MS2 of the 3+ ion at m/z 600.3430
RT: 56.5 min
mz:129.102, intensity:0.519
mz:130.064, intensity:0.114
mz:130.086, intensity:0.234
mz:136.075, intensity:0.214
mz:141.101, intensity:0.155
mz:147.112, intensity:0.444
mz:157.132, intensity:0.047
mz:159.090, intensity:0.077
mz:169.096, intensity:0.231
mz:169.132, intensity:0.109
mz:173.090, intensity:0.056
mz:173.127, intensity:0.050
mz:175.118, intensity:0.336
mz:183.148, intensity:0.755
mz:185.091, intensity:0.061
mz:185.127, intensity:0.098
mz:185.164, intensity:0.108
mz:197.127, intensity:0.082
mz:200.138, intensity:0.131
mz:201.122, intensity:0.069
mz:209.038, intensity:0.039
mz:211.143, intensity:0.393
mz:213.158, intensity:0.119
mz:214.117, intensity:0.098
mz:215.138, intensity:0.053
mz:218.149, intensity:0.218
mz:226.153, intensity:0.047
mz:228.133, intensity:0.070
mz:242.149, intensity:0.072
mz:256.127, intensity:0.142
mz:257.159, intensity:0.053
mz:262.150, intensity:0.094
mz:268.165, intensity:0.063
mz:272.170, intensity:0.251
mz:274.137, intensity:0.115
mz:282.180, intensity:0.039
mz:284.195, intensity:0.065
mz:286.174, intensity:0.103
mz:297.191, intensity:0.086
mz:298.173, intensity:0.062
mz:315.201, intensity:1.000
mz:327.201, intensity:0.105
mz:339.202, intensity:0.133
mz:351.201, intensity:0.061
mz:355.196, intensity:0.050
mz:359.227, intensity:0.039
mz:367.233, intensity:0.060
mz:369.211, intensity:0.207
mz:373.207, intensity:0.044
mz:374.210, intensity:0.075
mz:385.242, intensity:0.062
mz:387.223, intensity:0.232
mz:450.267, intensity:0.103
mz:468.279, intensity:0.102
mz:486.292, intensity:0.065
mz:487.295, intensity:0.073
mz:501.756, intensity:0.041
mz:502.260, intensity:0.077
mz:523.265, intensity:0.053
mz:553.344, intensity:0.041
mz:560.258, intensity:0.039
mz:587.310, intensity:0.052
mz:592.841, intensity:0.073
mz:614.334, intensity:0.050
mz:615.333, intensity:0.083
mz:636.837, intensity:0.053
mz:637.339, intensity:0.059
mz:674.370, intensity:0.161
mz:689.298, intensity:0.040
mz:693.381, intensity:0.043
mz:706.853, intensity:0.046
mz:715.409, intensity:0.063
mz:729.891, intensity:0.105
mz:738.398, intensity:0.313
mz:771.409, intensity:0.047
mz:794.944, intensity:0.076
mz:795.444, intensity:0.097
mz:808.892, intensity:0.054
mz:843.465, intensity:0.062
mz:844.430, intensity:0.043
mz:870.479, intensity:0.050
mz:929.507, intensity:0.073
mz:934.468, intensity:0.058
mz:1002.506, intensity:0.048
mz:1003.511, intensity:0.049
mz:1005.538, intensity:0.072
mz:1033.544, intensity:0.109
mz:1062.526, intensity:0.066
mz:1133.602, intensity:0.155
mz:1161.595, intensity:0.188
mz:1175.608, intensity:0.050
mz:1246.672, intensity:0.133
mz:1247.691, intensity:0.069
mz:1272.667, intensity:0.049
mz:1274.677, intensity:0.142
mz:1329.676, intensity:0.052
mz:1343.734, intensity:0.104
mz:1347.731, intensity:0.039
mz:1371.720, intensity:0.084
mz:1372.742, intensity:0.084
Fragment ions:
147.112: y1 +K
218.149: y2 +A
315.201: y3 +P
929.507: y9
592.841: y11++ +VR
1347.731: y12 +Y
674.370: y12++
738.398: y13++ +Q
794.944: y14++ +I
843.465: y15++ +P
211.143: b2 +IP
693.381: b12++
129.102: y1-H2O
130.086: y1-NH3
200.138: y2-H2O
201.122: y2-NH3
297.191: y3-H2O
298.173: y3-NH3
729.891: y13-NH3++
183.148: a2
268.165: internal-VPA
339.202: internal-PIQ
502.260: internal-PIQY
136.075: immonium Y
795.444: y14++ M+1
Possible identities:
#1 IPIQYVRPPTYGVPAK	99%
Modified residues: none | Elemental formula: C86H135N21O21 | Calculated monoisotopic mass: 1798.0141 Da | Precursor error: -3.9 ppm | Intensity explained: 46% | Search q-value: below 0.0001 | Protein match: Protein argonaute (NITMOv2_3729, A0A0K2GGQ5) | Residues: 194-209 | Organism: Nitrospira moscoviensis | Measured neutral mass: 1798.007 Da

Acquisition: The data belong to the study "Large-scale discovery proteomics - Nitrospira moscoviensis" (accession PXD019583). The sample comes from Nitrospira moscoviensis. Recorded for this sample: run type: fraction series; strain: M-1; genome: NZ_CP011801.1; material: cells; medium: NOB mineral salts medium with nitrite; setting: membrane bioreactor, steady state; extract: soluble protein fraction, high pH reversed-phase fractionated; fraction: high pH fraction 6. The proteins were cleaved with trypsin. MS instrument: Q Exactive.